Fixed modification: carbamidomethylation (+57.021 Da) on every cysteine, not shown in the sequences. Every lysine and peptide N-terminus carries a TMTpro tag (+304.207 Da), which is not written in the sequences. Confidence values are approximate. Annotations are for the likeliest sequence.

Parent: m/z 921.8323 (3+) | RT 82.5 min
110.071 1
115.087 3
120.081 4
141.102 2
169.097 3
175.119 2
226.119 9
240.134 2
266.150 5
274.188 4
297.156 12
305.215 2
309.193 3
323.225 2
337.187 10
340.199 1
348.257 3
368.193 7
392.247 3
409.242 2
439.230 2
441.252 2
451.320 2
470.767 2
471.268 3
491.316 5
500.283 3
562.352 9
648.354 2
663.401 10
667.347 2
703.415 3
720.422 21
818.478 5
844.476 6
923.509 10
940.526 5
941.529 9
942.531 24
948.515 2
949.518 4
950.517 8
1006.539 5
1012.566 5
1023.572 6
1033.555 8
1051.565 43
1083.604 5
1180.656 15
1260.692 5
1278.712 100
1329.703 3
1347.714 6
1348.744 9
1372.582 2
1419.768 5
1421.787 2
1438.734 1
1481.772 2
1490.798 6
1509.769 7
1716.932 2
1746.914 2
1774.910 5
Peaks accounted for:
175.119 y1 +R
274.188 y2 +V
500.283 y4 +PE
940.526 y8
470.767 y8++
392.247 b1 +S
491.316 b2 +V
562.352 b3 +A
663.401 b4 +T
720.422 b5 +G
948.515 b7 +PM
120.081 F immonium
305.215 whole tag
Sequences that fit:
#1 SVATGPMTPQAAAPPAAPPVFPEVR 90%
Chemical formula: C119[13C]7H200N30[15N]2O35S
Calculated monoisotopic mass: 2762.4750 Da
Precursor error: +0.0 ppm
Intensity explained: 15%
Bonds covered: 10 of 24
Taxon: Rattus norvegicus

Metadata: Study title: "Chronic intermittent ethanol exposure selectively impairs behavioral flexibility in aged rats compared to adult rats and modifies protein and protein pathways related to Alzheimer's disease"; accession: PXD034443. The sample was sourced from Rattus norvegicus. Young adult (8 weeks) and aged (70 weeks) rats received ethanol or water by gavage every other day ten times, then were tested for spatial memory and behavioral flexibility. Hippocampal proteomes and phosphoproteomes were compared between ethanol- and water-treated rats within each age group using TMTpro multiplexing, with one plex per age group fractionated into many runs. Experimental condition: material: hippocampus; time: aged (70 weeks old at start); tmt mix: ethanol gavage and water gavage rats; fraction: 4. Protease for the digest: trypsin. Acquisition was done on Q Exactive HF.